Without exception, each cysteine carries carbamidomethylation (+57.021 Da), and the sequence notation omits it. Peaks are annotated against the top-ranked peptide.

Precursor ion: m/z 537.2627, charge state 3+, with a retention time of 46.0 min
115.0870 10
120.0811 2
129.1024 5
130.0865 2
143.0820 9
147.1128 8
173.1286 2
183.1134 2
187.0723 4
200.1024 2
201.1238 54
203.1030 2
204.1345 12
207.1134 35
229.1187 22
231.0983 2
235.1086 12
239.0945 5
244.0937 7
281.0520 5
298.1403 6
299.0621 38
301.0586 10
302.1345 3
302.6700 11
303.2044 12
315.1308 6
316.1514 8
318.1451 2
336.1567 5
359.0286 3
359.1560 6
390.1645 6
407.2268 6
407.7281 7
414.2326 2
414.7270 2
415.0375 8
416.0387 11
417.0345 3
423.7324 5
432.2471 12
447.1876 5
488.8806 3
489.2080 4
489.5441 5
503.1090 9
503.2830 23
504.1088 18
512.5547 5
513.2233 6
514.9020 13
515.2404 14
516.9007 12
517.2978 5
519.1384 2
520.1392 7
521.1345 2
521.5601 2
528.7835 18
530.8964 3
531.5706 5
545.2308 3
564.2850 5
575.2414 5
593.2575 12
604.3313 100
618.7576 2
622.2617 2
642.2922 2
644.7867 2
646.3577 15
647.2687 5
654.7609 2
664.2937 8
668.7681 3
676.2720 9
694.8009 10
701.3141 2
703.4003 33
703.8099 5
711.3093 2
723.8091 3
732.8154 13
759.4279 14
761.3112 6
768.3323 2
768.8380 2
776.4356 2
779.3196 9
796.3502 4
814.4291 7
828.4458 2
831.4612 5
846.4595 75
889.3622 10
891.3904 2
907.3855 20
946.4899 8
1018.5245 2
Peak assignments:
147.11: y1+ +K
204.13: y2+ +G
303.20: y3+ +V
432.25: y4+ +E
503.28: y5+ +A
604.33: y6+ +T
302.67: y6++
703.40: y7+ +V
831.46: y8+ +Q
946.49: y9+ +D
235.11: b2+ +SF
336.16: b3+ +T
593.26: b5+ +EQ
664.29: b6+ +A
779.32: b7+ +D
907.39: b8+ +Q
129.10: y1-H2O+
130.09: y1-NH3+
414.23: y4-H2O+
814.43: y8-NH3+
407.23: y8-H2O++
564.29: y11-H2O++
318.15: b3-H2O+
447.19: b4-H2O+
575.24: b5-H2O+
647.27: b6-NH3+
761.31: b7-H2O+
889.36: b8-H2O+
207.11: a2+
173.13: VT-CO internal
183.11: VT-H2O internal
187.07: AD internal
200.10: QA internal
201.12: VT internal
203.10: TE-CO internal
229.12: EV internal
231.10: TE internal
244.09: DQ internal
302.13: TAE internal
315.13: QAD internal
359.16: TEQ internal
120.08: imm. F
Interpretation: SFTEQADQVTAEVGK
Reliability: very strong
Modifications: none | Elemental formula: C68H108N18O27 | Theoretical neutral mass: 1608.7631 Da | Precursor mass error: +1.9 ppm | Matched intensity: 53% | Source protein: Dihydropteridine reductase (QDPR, P09417) | Organism: Homo sapiens

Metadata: The material is from Homo sapiens. These are HCD spectra.